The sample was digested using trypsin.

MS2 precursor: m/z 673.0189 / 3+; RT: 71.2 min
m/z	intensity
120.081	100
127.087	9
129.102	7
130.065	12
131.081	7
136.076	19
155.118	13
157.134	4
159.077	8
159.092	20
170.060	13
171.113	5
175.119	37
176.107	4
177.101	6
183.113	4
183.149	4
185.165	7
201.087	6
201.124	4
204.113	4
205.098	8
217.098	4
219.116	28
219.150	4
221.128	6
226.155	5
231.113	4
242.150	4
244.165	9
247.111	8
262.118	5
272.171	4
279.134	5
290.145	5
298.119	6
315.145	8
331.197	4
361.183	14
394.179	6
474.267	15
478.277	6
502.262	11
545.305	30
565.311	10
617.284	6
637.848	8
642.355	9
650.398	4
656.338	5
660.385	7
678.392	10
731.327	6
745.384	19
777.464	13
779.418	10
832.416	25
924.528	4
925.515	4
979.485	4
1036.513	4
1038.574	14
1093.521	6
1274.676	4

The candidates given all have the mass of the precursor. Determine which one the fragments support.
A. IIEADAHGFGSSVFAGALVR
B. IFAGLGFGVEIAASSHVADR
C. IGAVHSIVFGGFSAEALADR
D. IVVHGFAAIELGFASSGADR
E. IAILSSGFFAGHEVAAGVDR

Answer: C, IGAVHSIVFGGFSAEALADR.

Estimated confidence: near certain, 99%
Annotation: imm(F) at 120.081; int(SA-CO) at 131.081; int(SA) at 159.077; b2 at 171.113; y1 at 175.119; int(FG-CO) at 177.101; int(SI-H2O) at 183.113; int(AE) at 201.087; int(SI) at 201.124; int(FG) at 205.098; b3 at 242.150; int(FGG) at 262.118; y2 at 290.145; y3 at 361.183; y4 at 474.267; b5 at 478.277; y5 at 545.305; b6 at 565.311; a7 at 650.398; y6-H2O at 656.338; b7-H2O at 660.385; b7 at 678.392; y7 at 745.384; b8 at 777.464; y8 at 832.416; b9 at 924.528; y9 at 979.485; y10 at 1036.513; b11 at 1038.574; y11 at 1093.521